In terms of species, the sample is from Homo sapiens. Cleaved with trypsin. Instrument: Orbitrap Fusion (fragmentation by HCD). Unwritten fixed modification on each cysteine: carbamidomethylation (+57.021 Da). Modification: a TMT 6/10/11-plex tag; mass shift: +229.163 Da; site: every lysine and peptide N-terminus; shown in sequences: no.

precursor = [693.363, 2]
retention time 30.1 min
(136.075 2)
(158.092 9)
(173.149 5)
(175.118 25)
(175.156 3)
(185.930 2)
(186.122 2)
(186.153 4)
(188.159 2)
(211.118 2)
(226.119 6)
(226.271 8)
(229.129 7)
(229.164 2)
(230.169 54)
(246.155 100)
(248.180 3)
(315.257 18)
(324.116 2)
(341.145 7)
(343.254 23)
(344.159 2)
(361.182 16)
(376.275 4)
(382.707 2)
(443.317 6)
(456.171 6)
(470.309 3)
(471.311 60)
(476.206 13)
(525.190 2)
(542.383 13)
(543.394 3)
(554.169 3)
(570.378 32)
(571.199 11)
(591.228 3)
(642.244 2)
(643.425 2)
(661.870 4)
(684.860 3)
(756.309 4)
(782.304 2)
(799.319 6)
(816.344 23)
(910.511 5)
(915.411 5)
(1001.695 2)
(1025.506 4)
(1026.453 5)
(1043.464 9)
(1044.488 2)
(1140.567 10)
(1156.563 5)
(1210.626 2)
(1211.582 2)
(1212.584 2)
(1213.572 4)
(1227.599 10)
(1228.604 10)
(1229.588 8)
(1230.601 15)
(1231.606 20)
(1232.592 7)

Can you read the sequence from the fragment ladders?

With m/z 693.363 and charge 2+, the precursor has a neutral mass of 1384.711 Da.

y series, C-terminal end first, starting from the mass of water plus a proton (19.018):
y1 175.118: +156.100 = R
y2 246.155: +71.037 = A
y3 361.182: +115.027 = D
y4 476.206: +115.024 = D
y5 591.228: +115.022 = D
y7 816.344: +225.116 = a gap that fits P + Q (order open)
y8 915.411: +99.067 = V
y9 1043.464: +128.053 = Q
Beyond the last y ion, up to the whole peptide (MH+): 342.25 = L/I with the terminal +229.16

b ladder, read from the N-terminal end, beginning with a proton (1.007):
b1 343.254: +342.247 = L/I with the terminal +229.16
b2 471.311: +128.057 = Q
b3 570.378: +99.067 = V
b ion 910.511: +340.133 = a gap of unknown composition
b ion 1140.567: +230.056 = maybe D + D
Final b -> MH+ less water: 227.14 = a gap that fits A + R, or L/I + N, or Q + V (order open)

Result: LQV(225.116 Da)DDDAR, incomplete where a mass is shown. Each L may be isoleucine.

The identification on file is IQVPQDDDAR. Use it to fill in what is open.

PQ accounts for the 225.116 gap (calc. 225.111).
Whole peptide: calculated 1384.715 Da, measured 1384.711.

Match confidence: 99%
Fragment assignments:
y1	175.118
y2	246.155
y3	361.182
y4	476.206
y5	591.228
y7	816.344
y8	915.411
y9	1043.464
b1	343.254
b2	471.311
b3	570.378
b6	910.511
b8	1140.567
y1-NH3	158.092
y2-NH3	229.129
y3-NH3	344.159
y7-NH3	799.319
y9-NH3	1026.453
a1	315.257
a2	443.317
a3	542.383
internal PQ	226.119
internal PQD	341.145
internal PQDD	456.171
internal PQDDD	571.199
cleaved tag	230.169